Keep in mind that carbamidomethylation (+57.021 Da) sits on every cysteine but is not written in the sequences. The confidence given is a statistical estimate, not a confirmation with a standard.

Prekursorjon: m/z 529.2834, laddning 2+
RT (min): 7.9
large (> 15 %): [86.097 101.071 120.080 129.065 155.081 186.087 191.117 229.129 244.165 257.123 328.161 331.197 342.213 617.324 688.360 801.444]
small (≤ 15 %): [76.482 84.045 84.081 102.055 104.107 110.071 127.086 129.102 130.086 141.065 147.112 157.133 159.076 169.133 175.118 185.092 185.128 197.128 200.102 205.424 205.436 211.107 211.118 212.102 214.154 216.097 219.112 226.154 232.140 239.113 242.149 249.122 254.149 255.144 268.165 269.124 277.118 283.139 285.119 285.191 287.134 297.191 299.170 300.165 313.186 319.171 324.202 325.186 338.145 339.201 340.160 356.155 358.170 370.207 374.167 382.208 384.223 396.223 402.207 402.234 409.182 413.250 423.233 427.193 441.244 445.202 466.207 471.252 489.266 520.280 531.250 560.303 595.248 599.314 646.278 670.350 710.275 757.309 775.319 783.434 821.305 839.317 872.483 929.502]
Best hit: GAGAIAGASASPK
Estimated probability: 99%
PTMs: none; Molecular formula: C44H76N14O16; Explained intensity: 68%; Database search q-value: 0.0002; Species: Mus musculus; Measured neutral mass: 1056.552 Da; Order not fixed by the main ion series: G1-A2
Peak labels: imm. K-NH3 (84.08) | imm. L/I (86.10) | a2 (101.07) | b2 (129.07) | y1-H2O (129.10) | y1-NH3 (130.09) | internal-AS-H2O (141.07) | y1 (147.11) | internal-AI-CO (157.13) | internal-AS (159.08) | internal-SP (185.09) | internal-AI (185.13) | b3 (186.09) | internal-AGA (200.10) | internal-GAS (216.10) | y2-H2O (226.15) | a4 (229.13) | b4-H2O (239.11) | internal-GAI (242.15) | y2 (244.17) | b4 (257.12) | internal-AGAS (287.13) | y3-H2O (313.19) | y3 (331.20) | a5 (342.21) | b5 (370.21) | y4-H2O (384.22) | y4 (402.23) | a6 (413.25) | b6-H2O (423.23) | b6 (441.24) | y5-H2O (471.25) | y5 (489.27) | precursor-H2O^2 (520.28) | y6 (560.30) | y7-H2O (599.31) | y7 (617.32) | y8-H2O (670.35) | y8 (688.36) | y9-H2O (783.43) | y9 (801.44) | y10 (872.48) | y11 (929.50)

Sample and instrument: The biological material was derived from Mus musculus. Conditions of this sample: genotype: wild type; treatment: anti-MCCA antibody pull-down. The proteins underwent trypsin digestion. Fragmentation: HCD; instrument: Q Exactive.